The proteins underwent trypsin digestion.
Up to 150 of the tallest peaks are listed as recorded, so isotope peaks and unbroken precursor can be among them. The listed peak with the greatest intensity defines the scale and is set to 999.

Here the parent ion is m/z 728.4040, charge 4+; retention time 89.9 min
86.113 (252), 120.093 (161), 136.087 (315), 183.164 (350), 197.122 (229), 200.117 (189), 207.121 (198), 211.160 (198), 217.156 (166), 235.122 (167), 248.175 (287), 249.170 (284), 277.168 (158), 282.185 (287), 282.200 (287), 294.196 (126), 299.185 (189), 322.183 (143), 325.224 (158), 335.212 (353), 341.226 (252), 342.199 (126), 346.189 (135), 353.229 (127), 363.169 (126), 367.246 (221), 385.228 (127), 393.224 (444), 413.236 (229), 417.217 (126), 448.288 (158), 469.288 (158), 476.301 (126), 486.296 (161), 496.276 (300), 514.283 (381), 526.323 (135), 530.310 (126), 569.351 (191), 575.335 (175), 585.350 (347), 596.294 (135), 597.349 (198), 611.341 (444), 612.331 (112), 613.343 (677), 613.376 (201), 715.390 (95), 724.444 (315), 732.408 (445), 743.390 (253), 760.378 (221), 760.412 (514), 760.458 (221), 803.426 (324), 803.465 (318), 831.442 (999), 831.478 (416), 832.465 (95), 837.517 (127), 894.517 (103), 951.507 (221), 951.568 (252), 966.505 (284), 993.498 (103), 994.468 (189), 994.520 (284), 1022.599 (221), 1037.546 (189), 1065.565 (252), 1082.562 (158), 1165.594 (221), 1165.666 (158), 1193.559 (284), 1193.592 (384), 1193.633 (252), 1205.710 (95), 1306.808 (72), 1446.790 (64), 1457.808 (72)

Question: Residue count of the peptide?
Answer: 28 residues in total.

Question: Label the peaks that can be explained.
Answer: 448.288: y4+ | 611.341: y5+ +Y | 724.444: y6+ +I | 837.517: y7+ +I | 894.517: y8+ +G | 951.568: y9+ +G | 476.301: y9++ | 1022.599: y10+ +A | 342.199: b3+ +RGQ | 413.236: b4+ +A | 207.121: b4++ | 514.283: b5+ +T | 613.343: b6+ +V | 760.412: b7+ +F | 831.442: b8+ +A | 994.520: b9+ +Y | 1065.565: b10+ +A | 1193.592: b11+ +Q | 803.426: b15++ | 1037.546: b21++ | 496.276: b5-H2O+ | 596.294: b6-NH3+ | 743.390: b7-NH3+ | 1457.808: b14-NH3+ | 385.228: a4+ | 585.350: a6+ | 803.465: a8+ | 282.185: internal PIA | 341.226: internal GGII | 363.169: internal YAQ | 597.349: internal PIAMLA

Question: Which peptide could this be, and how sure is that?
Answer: RGQATVFAYAQPIAMLAVAGGIIYLSTK
ID confidence: 99%
Competing matches: none close

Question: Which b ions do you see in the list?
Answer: b3, b4, b5, b6, b7, b8, b9, b10, b11, b15 and b21.

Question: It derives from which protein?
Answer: Cag25 (cag25, Q6VRG8, Helicobacter pylori), residues 98 to 125 (not unique: other genes encoding it, 27).

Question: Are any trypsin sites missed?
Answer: No cut occurred after R1, so the count is 1.

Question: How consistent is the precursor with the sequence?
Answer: Compared with the calculated m/z (728.4032), the error amounts to +1.1 ppm.